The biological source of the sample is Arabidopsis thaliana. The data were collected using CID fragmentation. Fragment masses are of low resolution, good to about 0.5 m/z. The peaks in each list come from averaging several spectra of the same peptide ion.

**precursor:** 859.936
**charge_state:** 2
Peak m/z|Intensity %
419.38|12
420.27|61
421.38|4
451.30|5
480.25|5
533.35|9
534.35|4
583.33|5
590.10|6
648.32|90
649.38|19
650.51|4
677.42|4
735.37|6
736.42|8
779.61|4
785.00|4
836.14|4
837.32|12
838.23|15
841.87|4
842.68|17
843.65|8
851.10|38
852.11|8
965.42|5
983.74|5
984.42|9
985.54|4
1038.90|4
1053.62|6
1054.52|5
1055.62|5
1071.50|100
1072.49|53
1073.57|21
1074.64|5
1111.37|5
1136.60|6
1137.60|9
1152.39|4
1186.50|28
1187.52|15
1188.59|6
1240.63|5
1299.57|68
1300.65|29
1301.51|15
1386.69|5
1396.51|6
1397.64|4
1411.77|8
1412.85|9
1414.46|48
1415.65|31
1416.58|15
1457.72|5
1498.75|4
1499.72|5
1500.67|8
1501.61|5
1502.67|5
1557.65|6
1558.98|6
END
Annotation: 480.25 is y4, 736.42 is y6, 837.32 is y7, 419.38 is y7^2, 984.42 is y8, 1071.50 is y9, 1186.50 is y10, 1299.57 is y11, 420.27 is b1, 533.35 is b2, 648.32 is b3, 735.37 is b4, 1386.69 is b9, 1457.72 is b10, 1053.62 is y9-18, 965.42 is b6-18, 851.10 is precursor-18^2, 421.38 is b1 iso1, 534.35 is b2 iso1, 649.38 is b3 iso1, 985.54 is y8 iso1, 1072.49 is y9 iso1, 1187.52 is y10 iso1, 1300.65 is y11 iso1
Interpretation: (itraq8)-DIDSFTQQFASR
ID confidence: 99%
Other candidates: -
Modifications: an iTRAQ 8-plex tag on the N-terminus
Molecular formula: C68[13C]7H115N20[15N]O25
Theoretical neutral mass: 1717.8578 Da
Bond coverage: 9 of 11
Organism: Arabidopsis thaliana